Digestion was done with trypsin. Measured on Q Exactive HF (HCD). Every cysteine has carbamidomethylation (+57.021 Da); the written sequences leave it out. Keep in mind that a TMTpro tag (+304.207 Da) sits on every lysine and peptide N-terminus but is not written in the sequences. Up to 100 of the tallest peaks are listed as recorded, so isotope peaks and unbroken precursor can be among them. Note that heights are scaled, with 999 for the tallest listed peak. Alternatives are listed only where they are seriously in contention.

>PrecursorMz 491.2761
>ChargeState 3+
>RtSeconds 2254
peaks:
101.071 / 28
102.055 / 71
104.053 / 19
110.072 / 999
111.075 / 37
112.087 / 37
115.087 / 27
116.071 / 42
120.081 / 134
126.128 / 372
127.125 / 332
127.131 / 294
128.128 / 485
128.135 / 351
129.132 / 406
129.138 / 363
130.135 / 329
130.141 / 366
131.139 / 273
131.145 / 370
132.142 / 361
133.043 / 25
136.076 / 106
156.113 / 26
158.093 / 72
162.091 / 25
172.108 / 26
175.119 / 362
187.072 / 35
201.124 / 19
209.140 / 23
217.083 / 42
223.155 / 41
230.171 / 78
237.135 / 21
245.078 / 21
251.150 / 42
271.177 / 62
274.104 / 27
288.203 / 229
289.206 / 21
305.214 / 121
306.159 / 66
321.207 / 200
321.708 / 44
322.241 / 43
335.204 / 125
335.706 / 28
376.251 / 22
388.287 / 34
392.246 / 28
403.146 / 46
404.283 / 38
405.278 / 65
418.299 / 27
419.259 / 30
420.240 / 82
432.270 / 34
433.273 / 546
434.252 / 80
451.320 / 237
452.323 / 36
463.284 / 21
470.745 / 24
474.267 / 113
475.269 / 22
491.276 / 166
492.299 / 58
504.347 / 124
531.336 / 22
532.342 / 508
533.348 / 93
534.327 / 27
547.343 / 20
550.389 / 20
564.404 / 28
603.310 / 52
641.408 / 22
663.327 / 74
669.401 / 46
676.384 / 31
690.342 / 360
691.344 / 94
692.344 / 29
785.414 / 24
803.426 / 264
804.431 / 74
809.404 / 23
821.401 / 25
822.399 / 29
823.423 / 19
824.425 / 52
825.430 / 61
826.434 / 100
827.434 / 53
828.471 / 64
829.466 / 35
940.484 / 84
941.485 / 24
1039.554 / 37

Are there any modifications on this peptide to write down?
No, none.

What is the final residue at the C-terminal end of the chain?
Arginine, written R.

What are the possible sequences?
QVHLSEGEIR
Est. probability: 99%
Not ruled out: nothing close

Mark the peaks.
Imm-Q	101.07
Imm-E	102.06
Imm-H	110.07
Imm-H M+1	111.08
Imm-R-NH3	112.09
tag reporter	126.13
tag reporter	127.13
tag reporter	127.13
tag reporter	128.13
tag reporter	128.14
tag reporter	129.13
tag reporter	129.14
tag reporter	130.14
tag reporter	130.14
tag reporter	131.14
tag reporter	131.15
tag reporter	132.14
y1-NH3	158.09
y1	175.12
internal EG	187.07
internal LS	201.12
internal VH-CO	209.14
internal SE	217.08
internal HL-CO	223.16
internal VH	237.14
internal HL	251.15
y2-NH3	271.18
internal SEG	274.10
y2	288.20
y2 M+1	289.21
cleaved tag	305.21
b3^2	335.20
b3^2 M+1	335.71
internal SEGE	403.15
a1	405.28
b1	433.27
y8^2	470.75
y4	474.27
y4 M+1	475.27
prec^3	491.28
a2	504.35
b2	532.34
b2 M+1	533.35
y5	603.31
a3	641.41
b3	669.40
y6	690.34
y6 M+1	691.34
y6 M+2	692.34
y7-H2O	785.41
y7	803.43
y7 M+1	804.43
y8	940.48
y8 M+1	941.49
y9	1039.55